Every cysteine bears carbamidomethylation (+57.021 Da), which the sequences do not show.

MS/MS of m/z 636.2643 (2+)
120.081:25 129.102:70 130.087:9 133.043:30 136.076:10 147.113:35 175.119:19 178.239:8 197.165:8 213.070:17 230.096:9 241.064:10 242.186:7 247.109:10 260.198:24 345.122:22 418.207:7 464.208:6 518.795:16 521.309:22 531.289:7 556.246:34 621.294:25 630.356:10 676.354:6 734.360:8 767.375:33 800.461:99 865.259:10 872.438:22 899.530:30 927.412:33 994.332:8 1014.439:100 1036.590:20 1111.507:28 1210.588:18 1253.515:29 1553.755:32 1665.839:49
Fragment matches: y1 +K (147.113); y2 +L (260.198); y4 +NF (521.309); y6 +MD (767.375); y7 +C (927.412); y7++ (464.208); y8 +S (1014.439); y9 +P (1111.507); y9++ (556.246); b3 +CPS (345.122); b7 (865.259); y1-H2O (129.102); y1-NH3 (130.087); y2-H2O (242.186); b8-H2O (994.332); a1 (133.043); a2 (230.096); F immonium (120.081)
Peptide: CPSCMDNFLK
Certainty: 99%
Mods: only the fixed ones
Chemical formula: C52H82N14O17S3
Mass error: -0.3 ppm
Share of listed intensity explained: 52%
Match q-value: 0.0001
Protein match: NPC intracellular cholesterol transporter 1 isoform X1 (LOC113497190, A0A7E5VWB4)
Protein positions: 108-117
Taxon: Trichoplusia ni
Precursor neutral mass: 1270.514 Da

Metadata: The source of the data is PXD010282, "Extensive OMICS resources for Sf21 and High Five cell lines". The study covers Spodoptera frugiperda and Trichoplusia ni. Protease: trypsin. These are deconvoluted peaks, so an ion of higher charge, the precursor included, can appear at its 1+ m/z.